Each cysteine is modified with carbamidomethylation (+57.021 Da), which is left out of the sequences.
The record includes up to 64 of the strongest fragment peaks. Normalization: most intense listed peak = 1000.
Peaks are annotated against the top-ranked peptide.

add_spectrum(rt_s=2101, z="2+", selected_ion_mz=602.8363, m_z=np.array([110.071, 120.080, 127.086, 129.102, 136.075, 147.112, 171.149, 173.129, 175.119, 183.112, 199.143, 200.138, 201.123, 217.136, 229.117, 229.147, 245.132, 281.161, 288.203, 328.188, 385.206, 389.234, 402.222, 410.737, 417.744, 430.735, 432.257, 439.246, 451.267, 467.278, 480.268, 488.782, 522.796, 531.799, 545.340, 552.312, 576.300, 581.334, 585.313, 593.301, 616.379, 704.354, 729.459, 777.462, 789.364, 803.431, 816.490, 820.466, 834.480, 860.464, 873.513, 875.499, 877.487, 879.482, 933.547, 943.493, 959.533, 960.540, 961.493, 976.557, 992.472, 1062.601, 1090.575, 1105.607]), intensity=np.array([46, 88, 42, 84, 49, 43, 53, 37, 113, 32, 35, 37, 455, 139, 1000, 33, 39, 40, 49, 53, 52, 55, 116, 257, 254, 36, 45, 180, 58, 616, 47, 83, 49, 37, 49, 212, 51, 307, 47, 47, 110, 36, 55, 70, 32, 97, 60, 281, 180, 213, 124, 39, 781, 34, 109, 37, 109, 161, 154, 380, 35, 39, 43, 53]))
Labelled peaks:
* 175.12 = y1+
* 288.20 = y2+
* 451.27 = y3+
* 552.31 = y4+
* 820.47 = y6+
* 410.74 = y6++
* 877.49 = y7+
* 439.25 = y7++
* 976.56 = y8+
* 488.78 = y8++
* 1105.61 = y9+
* 229.12 = b2+
* 328.19 = b3+
* 385.21 = b4+
* 803.43 = y6-NH3+
* 402.22 = y6-NH3++
* 860.46 = y7-NH3+
* 430.74 = y7-NH3++
* 959.53 = y8-NH3+
* 480.27 = y8-NH3++
* 201.12 = a2+
* 136.08 = imm. Y
Possible peptides:
* VEVGPK[+43.0058]TYIR 0.85
* another sequence or form 0.15
Mods: carbamylation on K6
Chemical formula: C54H89N15O16
Calculated mass: 1203.6612 Da
Precursor mass error: -2.6 ppm
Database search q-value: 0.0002
From protein: Major vault protein (MVP, Q14764)
Organism: Homo sapiens

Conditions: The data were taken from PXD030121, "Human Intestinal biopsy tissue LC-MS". The sample originates from Homo sapiens. Sample conditions: material: colon biopsy tissue; clinical group: severe ulcerative colitis; treatment: none (no infliximab history). The digesting enzyme was trypsin. Acquired on Orbitrap Exploris 480 with HCD.